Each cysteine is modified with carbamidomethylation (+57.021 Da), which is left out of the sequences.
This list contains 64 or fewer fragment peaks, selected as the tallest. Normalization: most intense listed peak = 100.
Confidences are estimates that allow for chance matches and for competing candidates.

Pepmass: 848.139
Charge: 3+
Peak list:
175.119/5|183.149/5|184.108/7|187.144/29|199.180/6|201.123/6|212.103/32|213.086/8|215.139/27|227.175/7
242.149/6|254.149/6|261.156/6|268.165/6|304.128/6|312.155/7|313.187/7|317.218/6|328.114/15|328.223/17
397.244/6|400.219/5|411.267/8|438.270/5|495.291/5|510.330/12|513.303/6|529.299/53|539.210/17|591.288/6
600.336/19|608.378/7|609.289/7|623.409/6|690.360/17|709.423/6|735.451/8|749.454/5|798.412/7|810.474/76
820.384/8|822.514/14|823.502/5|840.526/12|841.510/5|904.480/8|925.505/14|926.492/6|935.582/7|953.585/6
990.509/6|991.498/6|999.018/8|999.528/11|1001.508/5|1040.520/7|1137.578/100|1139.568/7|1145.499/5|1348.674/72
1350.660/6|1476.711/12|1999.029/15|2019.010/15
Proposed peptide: TILLSIQALLGAPNPDDPLAPDVAK [99%]
Formula: C115H192N28O36
Calculated mass: 2541.4054 Da
Backbone bonds with an ion: 11 of 24
Source protein: E2 ubiquitin-conjugating enzyme (SMACR_05013, A0A8S9A2P7)
Position in protein: 102-126
Measured neutral mass: 2541.395 Da
Residues the ladder does not order: T1-I2, L4-A8, L9-A12, P13-N14, P18-L19, P21-D22, V23-K25
Assigned peaks: 184.108 -> int(PN-CO) | 187.144 -> a2+ | 199.180 -> int(IL-CO) | 201.123 -> y2-NH3+ | 212.103 -> int(PN) | 213.086 -> int(PD) | 215.139 -> b2+ | 227.175 -> int(IL) | 242.149 -> int(IQ) | 312.155 -> int(PDV) | 313.187 -> int(IQA) | 317.218 -> y3+ | 328.114 -> int(PDD) | 328.223 -> b3+ | 400.219 -> int(SIQA) | 510.330 -> b5-H2O+ | 529.299 -> y5+ | 539.210 -> int(PNPDD) | 600.336 -> y6+ | 609.289 -> int(PDDPLA) | 623.409 -> b6-H2O+ | 810.474 -> y8+ | 822.514 -> b8-H2O+ | 840.526 -> b8+ | 925.505 -> y9+ | 999.528 -> y20-NH3++ | 1040.520 -> y10+ | 1137.578 -> y11+ | 1348.674 -> y13+

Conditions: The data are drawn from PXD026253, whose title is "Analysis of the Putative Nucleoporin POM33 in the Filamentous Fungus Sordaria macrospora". Taxon: Sordaria macrospora. The sample: material: mycelium; medium: biomalt maize medium (BMM), liquid; time: 3 days growth; extract: anti-TagRFP-T pulldown, in-gel tryptic digest. For digestion, trypsin was used. MS instrument: Q Exactive HF. The peak lists were processed by MaxQuant, which moves fragments of known charge to their 1+ m/z.